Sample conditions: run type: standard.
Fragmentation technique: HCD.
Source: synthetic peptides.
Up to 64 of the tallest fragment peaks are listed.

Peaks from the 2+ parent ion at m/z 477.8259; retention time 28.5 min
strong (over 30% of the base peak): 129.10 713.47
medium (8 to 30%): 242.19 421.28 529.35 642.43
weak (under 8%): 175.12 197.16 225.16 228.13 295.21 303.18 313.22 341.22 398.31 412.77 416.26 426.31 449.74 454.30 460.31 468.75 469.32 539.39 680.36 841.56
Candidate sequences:
#1 LKAILIQR (near certain, 99%)
Mods: none; Chemical formula: C44H83N13O10; Precursor mass error: -1.4 ppm; Matched intensity: 75%; Bonds covered: 7 of 7
Peak assignments:
- y1, 175.12
- b2-17, 225.16
- b2, 242.19
- b3-18, 295.21
- y2, 303.18
- b3, 313.22
- a4, 398.31
- y7-17(2+), 412.77
- y3, 416.26
- y7(2+), 421.28
- b4, 426.31
- p-17(2+), 469.32
- y4, 529.35
- b5, 539.39
- y5, 642.43
- y6, 713.47
- y7, 841.56